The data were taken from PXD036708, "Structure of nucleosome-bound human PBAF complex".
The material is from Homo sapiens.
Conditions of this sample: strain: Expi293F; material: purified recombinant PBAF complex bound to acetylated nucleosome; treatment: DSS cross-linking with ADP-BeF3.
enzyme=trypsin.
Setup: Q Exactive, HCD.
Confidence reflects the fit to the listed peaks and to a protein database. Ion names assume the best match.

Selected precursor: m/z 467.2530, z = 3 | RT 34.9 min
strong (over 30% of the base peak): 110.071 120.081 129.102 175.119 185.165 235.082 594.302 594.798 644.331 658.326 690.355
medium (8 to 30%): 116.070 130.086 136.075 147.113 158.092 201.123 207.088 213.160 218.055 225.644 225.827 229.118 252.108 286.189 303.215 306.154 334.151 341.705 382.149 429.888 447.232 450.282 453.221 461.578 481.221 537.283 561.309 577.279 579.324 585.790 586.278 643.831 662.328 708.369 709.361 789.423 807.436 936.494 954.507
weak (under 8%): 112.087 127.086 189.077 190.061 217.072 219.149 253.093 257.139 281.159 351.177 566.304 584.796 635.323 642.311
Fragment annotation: -
Candidate: no reliable match